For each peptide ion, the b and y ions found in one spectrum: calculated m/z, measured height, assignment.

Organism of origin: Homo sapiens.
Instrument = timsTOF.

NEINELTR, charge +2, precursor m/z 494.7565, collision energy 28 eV
[389.251, 37] (y3), [518.293, 36] (y4), [600.262, 22] (b5), [632.336, 100] (y5), [745.420, 57] (y6), [874.463, 20] (y7)

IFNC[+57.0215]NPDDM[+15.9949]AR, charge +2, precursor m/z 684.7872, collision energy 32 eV
[375.203, 34] (b3), [508.218, 66] (y4), [535.233, 32] (b4), [623.245, 65] (y5), [649.276, 100] (b5), [720.298, 87] (y6), [834.341, 37] (y7), [994.372, 56] (y8)
[1108.415, 68] (y9)

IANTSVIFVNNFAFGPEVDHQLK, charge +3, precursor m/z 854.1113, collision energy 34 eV
[299.171, 25] (b3), [400.219, 25] (b4), [487.251, 27] (b5), [525.314, 34] (y4), [585.301, 41] (y10 2+), [586.320, 9] (b6), [640.341, 35] (y5), [699.404, 27] (b7)
[739.410, 13] (y6), [751.375, 33] (y13 2+), [808.397, 40] (y14 2+), [857.931, 26] (y15 2+), [931.465, 41] (y16 2+), [945.540, 37] (b9), [965.505, 21] (y8), [988.007, 100] (y17 2+)
[1022.527, 24] (y9), [1037.542, 39] (y18 2+), [1081.057, 41] (y19 2+), [1131.581, 52] (y20 2+), [1169.595, 16] (y10), [1173.626, 37] (b11), [1188.603, 58] (y21 2+), [1224.121, 50] (y22 2+)
[1240.632, 31] (y11)

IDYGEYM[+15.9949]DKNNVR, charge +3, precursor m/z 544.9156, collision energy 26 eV
[315.688, 16] (y5 2+), [446.719, 32] (y7 2+), [502.273, 9] (y4), [528.251, 15] (y8 2+), [592.772, 12] (y9 2+), [621.283, 32] (y10 2+), [630.368, 14] (y5), [702.814, 100] (y11 2+)
[741.309, 5] (b6), [745.395, 19] (y6), [760.328, 90] (y12 2+), [892.431, 13] (y7), [1055.494, 13] (y8), [1241.558, 9] (y10)

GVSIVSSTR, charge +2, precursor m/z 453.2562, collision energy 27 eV
[244.129, 28] (b3), [363.199, 55] (y3), [450.231, 77] (y4), [456.282, 45] (b5), [549.299, 77] (y5), [662.383, 51] (y6), [749.415, 100] (y7)

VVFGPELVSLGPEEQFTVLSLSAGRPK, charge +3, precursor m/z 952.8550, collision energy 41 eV
[403.234, 42] (b4), [457.288, 41] (y4), [528.325, 41] (y5), [615.357, 66] (y6), [629.329, 40] (b6), [742.413, 54] (b7), [815.473, 100] (y8), [841.482, 29] (b8)
[879.973, 43] (y16 2+), [908.484, 73] (y17 2+), [928.514, 41] (b9), [928.557, 47] (y9), [965.026, 52] (y18 2+), [1008.542, 94] (y19 2+), [1027.626, 30] (y10), [1041.598, 25] (b10)
[1058.076, 82] (y20 2+), [1098.619, 62] (b11), [1114.618, 63] (y21 2+), [1227.666, 71] (y23 2+), [1256.176, 43] (y24 2+), [1329.711, 78] (y25 2+), [1453.757, 16] (b14)

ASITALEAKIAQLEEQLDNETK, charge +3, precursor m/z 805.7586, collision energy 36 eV
[373.208, 10] (b4), [444.245, 51] (b5), [535.316, 44] (b11 2+), [557.329, 85] (b6), [599.346, 100] (b12 2+), [606.273, 59] (y5), [673.825, 68] (y11 2+), [719.357, 63] (y6)
[784.930, 20] (b15 2+), [847.416, 49] (y7), [865.452, 68] (y15 2+), [885.504, 32] (b9), [929.973, 68] (y16 2+), [976.458, 51] (y8), [986.515, 63] (y17 2+), [1022.034, 34] (y18 2+)
[1069.625, 38] (b11), [1072.558, 59] (y19 2+), [1105.501, 33] (y9), [1129.100, 39] (y20 2+), [1197.684, 15] (b12), [1218.585, 39] (y10), [1417.681, 25] (y12), [1439.810, 17] (b14)

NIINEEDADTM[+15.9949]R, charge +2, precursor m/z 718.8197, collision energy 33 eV
[538.229, 81] (y4), [584.304, 70] (b5), [609.266, 100] (y5), [982.378, 61] (y8), [1096.421, 83] (y9), [1209.505, 34] (y10)